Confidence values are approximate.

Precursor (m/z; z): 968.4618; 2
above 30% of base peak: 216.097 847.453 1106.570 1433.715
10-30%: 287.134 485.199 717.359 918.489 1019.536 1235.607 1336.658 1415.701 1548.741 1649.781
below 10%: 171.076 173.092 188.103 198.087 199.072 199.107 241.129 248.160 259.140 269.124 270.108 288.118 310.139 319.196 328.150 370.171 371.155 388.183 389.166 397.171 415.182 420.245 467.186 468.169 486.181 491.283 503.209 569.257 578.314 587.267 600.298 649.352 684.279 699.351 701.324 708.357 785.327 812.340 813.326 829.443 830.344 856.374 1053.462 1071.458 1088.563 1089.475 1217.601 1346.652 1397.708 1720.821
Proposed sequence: NTATDPTESTAPTASATATK (very high)
PTMs: none; Formula: C78H130N22O35; Theoretical neutral mass: 1934.9069 Da; Mass error: +1.1 ppm; Share of listed intensity explained: 93%; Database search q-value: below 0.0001; Protein: 3'-5' exonuclease domain-containing protein (SMACR_02615, A0A8S9A3N0); Location: 487-506; Measured neutral mass: 1934.909 Da; Order taken from the database: N1-T2, P12-T13, T19-K20
Fragment assignments: 1433.715 y15+; 847.453 y9+; 216.097 b2+; 1106.570 y12+; 918.489 y10+; 1019.536 y11+; 1548.741 y16+; 1235.607 y13+; 1649.781 y17+; 485.199 b5-H2O+; 1415.701 y15-H2O+; 717.359 y15++; 287.134 b3+; 1336.658 y14+; 578.314 y6+; 503.209 b5+; 188.103 a2+; 269.124 b3-H2O+; 388.183 b4+; 370.171 b4-H2O+; 420.245 y4+; 198.087 b2-H2O+; 270.108 b3-NH3+; 829.443 y9-H2O+; 649.352 y7+; 1071.458 b11-H2O+; 486.181 b5-NH3+; 491.283 y5+; 587.267 int. PTESTA; 248.160 y2+; 310.139 int. PTE-H2O; 371.155 b4-NH3+; 415.182 int. TDPT; 328.150 int. PTE; 173.092 int. TA; 1217.601 y13-H2O+; 684.279 b7-NH3+; 319.196 y3+; 199.107 int. PT; 1720.821 y18+; 1088.563 y12-H2O+; 813.326 b8-NH3+; 259.140 a3+; 812.340 b8-H2O+; 389.166 int. TATD; 199.072 b2-NH3+; 708.357 y15-H2O++; 288.118 int. ATD; 1089.475 b11+

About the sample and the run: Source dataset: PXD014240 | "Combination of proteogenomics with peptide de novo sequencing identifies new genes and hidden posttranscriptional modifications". Sample origin: Sordaria macrospora. The sample: strain: R19027 (wild type); genotype: wild type; genome: PRJNA391581; material: mycelium; time: 7 days; medium: BMM liquid medium; method: trypsin digestion, pH 8. The digest was prepared with trypsin.